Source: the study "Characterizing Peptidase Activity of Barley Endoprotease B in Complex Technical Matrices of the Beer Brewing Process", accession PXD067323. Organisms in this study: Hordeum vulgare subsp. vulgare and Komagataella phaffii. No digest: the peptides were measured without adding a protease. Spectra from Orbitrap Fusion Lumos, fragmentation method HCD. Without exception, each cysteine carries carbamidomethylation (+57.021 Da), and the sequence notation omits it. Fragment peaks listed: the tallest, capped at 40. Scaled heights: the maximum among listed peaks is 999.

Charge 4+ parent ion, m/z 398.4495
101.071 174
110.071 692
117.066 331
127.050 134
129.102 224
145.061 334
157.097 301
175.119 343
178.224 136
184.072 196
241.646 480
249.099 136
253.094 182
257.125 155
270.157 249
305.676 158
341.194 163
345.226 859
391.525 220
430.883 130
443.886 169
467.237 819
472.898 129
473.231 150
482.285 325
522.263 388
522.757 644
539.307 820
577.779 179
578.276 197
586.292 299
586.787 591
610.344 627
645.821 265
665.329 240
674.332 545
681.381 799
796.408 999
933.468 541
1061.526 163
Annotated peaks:
ion	m/z
immonium Q	101.071
immonium H	110.071
internal GS-CO	117.066
internal GS-H2O	127.050
a_2	129.102
internal GS	145.061
b_2	157.097
y_1	175.119
y_4^2	241.646
internal HD	253.094
internal QQ	257.125
y_5^2	270.157
y_6^2	305.676
y_7^2	341.194
y_3	345.226
y_12^3	430.883
y_9^2	467.237
b_15^3	472.898
b_15^3 13C	473.231
y_4	482.285
y_10-H2O^2	522.263
y_10-NH3^2	522.757
y_5	539.307
y_11-H2O^2	586.292
y_11-NH3^2	586.787
y_6	610.344
y_12^2	645.821
y_13-H2O^2	665.329
y_13^2	674.332
y_7	681.381
y_8	796.408
y_9	933.468
y_10	1061.526
Best candidate: VGSGTQQHDAAGHGIR (0.99)
Modifications: none; Calculated mass: 1589.7659 Da; Share of listed intensity explained: 91%; Bond coverage: 12 of 15; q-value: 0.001; Precursor neutral mass: 1589.769 Da; Order not shown by the fragments: V1-G2, T5-Q6, G14-I15